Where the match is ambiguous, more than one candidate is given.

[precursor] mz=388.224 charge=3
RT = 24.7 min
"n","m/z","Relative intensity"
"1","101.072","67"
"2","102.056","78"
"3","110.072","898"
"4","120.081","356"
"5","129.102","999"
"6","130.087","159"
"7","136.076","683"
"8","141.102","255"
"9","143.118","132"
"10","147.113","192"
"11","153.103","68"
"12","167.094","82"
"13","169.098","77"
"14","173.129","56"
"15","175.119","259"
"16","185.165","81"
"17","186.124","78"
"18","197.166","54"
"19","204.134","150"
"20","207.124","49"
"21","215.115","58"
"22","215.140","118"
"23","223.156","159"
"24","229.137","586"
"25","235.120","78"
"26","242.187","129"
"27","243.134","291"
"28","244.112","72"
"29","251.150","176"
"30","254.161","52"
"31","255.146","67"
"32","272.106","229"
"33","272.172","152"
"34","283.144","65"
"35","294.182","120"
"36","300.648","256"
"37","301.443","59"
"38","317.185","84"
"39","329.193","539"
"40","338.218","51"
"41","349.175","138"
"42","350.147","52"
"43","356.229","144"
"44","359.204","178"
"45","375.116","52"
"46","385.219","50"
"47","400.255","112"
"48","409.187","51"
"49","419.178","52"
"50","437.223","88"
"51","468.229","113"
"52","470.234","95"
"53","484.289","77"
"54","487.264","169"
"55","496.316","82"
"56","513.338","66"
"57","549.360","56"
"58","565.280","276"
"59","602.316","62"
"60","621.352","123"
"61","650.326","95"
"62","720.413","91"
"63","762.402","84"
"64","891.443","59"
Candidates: {"K[Carbamidomethyl]TIIYQSPR": "40%", "[Carbamidomethyl]-KTIIYQSPR": "35%"}
The site of the modification is ambiguous.
Assigned peaks, assuming the first:
m/z 101.07: Q immonium
m/z 136.08: Y immonium
m/z 175.12: y1
m/z 254.16: y2-H2O
m/z 255.15: y2-NH3
m/z 272.17: y2
m/z 359.20: y3
m/z 400.26: b3
m/z 470.23: y4-NH3
m/z 487.26: y4
m/z 496.32: b4-NH3
m/z 513.34: b4
m/z 650.33: y5

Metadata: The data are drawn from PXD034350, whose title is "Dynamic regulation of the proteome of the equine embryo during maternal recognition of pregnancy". Sample source (organism): Equus caballus. Embryo samples concentrated on 10K Amicon filters, short SDS-PAGE, in-gel reduction, alkylation, LysC and trypsin digestion; nano-LC on a 50 cm C18 EasySpray column coupled to a Q Exactive HF-X, data-dependent acquisition, MaxQuant analysis. The sample: material: embryo (conceptus). Enzyme: trypsin. Ions fragmented via HCD.